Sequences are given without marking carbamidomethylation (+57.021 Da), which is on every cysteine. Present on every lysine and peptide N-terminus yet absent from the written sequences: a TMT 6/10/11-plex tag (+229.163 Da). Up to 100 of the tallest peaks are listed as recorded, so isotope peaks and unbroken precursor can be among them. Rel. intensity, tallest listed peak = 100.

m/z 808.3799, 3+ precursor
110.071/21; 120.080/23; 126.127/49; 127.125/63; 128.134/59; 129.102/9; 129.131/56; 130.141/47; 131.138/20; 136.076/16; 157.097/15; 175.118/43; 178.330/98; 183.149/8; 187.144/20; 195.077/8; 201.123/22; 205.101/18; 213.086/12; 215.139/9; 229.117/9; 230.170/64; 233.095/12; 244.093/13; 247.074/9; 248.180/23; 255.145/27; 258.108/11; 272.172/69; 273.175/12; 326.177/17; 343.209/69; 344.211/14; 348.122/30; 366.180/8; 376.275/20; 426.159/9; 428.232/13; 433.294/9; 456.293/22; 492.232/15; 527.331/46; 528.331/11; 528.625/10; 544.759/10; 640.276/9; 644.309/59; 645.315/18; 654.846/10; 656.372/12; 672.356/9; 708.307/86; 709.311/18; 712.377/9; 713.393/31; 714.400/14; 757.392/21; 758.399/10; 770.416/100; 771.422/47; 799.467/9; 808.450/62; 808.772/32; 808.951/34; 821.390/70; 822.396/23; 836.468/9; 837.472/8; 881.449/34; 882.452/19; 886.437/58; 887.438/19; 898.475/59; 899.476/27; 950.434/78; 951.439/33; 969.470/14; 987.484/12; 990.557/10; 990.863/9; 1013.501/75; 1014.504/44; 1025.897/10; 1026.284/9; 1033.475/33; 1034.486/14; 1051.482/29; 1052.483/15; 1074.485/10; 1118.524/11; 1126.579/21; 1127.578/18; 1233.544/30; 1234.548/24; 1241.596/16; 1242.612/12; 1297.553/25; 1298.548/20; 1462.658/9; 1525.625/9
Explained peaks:
  175.12 y1
  272.17 y2
  343.21 y3
  456.29 y4
  527.33 y5
  656.37 y6
  713.39 y7
  770.42 y8
  898.48 y9
  1013.50 y10
  1126.58 y11
  492.23 b2
  708.31 b4
  821.39 b5
  950.43 b6
  1051.48 b7
  1297.55 b9
  255.15 y2-NH3
  881.45 y9-NH3
  428.23 b2-CH4SO
  644.31 b4-CH4SO
  757.39 b5-CH4SO
  886.44 b6-CH4SO
  987.48 b7-CH4SO
  1033.48 b7-H2O
  1118.52 b8-CH4SO
  1233.54 b9-CH4SO
  201.12 internal DL-CO
  205.10 internal TM-CO
  229.12 internal DL
  233.10 internal TM
  244.09 internal DQ
  247.07 internal MD
  258.11 internal GEA
  348.12 internal TMD
  230.17 whole tag
  126.13 reporter
  127.13 reporter
  128.13 reporter
  129.13 reporter
  130.14 reporter
  131.14 reporter
  273.18 y2 M+1
  344.21 y3 M+1
  528.33 y5 M+1
  645.32 b4-CH4SO M+1
  709.31 b4 M+1
  714.40 y7 M+1
  758.40 b5-CH4SO M+1
  771.42 y8 M+1
  822.40 b5 M+1
  882.45 y9-NH3 M+1
  887.44 b6-CH4SO M+1
  899.48 y9 M+1
  951.44 b6 M+1
  1014.50 y10 M+1
  1034.49 b7-H2O M+1
  1052.48 b7 M+1
  1127.58 y11 M+1
  1234.55 b9-CH4SO M+1
  1298.55 b9 M+1
Proposed sequence: M(ox)DTDLETMDLDQGGEALAPR
Estimated probability: 99%
Monoisotopic mass: 2422.1195 Da | Precursor mass error: -0.7 ppm | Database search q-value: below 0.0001 | Protein match: U5 small nuclear ribonucleoprotein 200 kDa helicase (SNRNP200, O75643) | Position in protein: 387-406 | Species: Homo sapiens | Neutral mass: 2422.118 Da | Order taken from the database: M1-D2, T3-D4, M8-D9

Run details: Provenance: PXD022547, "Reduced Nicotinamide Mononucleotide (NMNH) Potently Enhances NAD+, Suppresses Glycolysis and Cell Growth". The sample under study is from Homo sapiens. Sample details: material: cultured cells. The digesting enzyme was trypsin. Instrument = Orbitrap Fusion Lumos; fragmentation = HCD.